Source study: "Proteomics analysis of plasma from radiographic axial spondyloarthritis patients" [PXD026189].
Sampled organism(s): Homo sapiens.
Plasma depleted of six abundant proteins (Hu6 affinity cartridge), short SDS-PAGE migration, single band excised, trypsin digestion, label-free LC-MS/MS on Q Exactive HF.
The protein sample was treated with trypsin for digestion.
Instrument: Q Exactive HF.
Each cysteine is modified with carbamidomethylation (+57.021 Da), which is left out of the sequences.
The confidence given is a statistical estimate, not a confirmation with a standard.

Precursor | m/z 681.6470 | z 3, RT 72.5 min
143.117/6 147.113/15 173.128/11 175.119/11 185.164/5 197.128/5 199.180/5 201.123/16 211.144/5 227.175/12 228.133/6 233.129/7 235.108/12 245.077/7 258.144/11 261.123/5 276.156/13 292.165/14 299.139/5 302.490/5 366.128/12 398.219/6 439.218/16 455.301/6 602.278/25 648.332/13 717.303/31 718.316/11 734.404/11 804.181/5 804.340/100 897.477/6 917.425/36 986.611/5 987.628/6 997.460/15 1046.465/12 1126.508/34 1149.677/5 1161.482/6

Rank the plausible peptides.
{"YKLQDFSDQ(+0.98)LSDYYEK": "confident"}

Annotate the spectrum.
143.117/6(?) 147.113/15(y1) 173.128/11(LS-CO internal) 175.119/11(?) 185.164/5(?) 197.128/5(?) 199.180/5(?) 201.123/16(LS internal) 211.144/5(?) 227.175/12(?) 228.133/6(?) 233.129/7(?) 235.108/12(FS internal) 245.077/7(DQ(+0.98) internal) 258.144/11(y2-H2O) 261.123/5(?) 276.156/13(y2) 292.165/14(b2) 299.139/5(?) 302.490/5(?) 366.128/12(SDY internal) 398.219/6(?) 439.218/16(y3) 455.301/6(?) 602.278/25(y4) 648.332/13(b5) 717.303/31(y5) 718.316/11(?) 734.404/11(?) 804.181/5(?) 804.340/100(y6) 897.477/6(?) 917.425/36(y7) 986.611/5(?) 987.628/6(?) 997.460/15(b8) 1046.465/12(y8) 1126.508/34(b9) 1149.677/5(?) 1161.482/6(y9)

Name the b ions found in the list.
b2, b5, b8 and b9.

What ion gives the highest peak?
The signal at m/z 804.340 is annotated y6: the last 6 residues (SDYYEK), charge 1+.

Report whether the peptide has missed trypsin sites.
1 skipped, after K2.